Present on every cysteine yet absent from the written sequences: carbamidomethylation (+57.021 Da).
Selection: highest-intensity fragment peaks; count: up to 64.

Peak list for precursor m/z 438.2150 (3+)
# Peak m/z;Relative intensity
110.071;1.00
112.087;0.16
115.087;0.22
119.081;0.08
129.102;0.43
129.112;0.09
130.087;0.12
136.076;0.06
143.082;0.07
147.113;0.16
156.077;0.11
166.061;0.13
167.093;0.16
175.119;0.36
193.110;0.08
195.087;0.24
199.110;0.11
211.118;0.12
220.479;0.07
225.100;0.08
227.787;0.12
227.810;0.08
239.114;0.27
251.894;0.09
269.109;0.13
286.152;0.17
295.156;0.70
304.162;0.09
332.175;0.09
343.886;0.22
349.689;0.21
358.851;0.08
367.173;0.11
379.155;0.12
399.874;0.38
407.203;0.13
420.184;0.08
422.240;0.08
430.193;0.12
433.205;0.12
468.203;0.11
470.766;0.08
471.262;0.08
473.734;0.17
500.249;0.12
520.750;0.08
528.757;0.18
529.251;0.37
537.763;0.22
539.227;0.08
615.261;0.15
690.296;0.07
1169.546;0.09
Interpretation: THQIEDERER
How sure: 90%
Modifications: none; Precursor error: +4.9 ppm; Explained intensity: 44%; Cleavages seen: 5 of 9; Source protein: 2-phosphoxylose phosphatase 1 (Pxylp1, Q8BHA9); Residues: 326-335; Organism: Mus musculus; Measured neutral mass: 1311.623 Da
Fragment assignments: [(110.071, "immonium H"), (112.087, "immonium R-NH3"), (129.112, "immonium R"), (175.119, "y1"), (211.118, "a2"), (239.114, "b2"), (286.152, "y2-H2O"), (295.156, "y4++"), (304.162, "y2"), (367.173, "b3"), (473.734, "y7++"), (528.757, "y8-H2O++"), (529.251, "y8-NH3++"), (537.763, "y8++")]

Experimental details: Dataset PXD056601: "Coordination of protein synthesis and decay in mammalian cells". The biological source of the sample is Mus musculus. Enzyme: trypsin. Data were collected with HCD fragmentation on Orbitrap Exploris 480.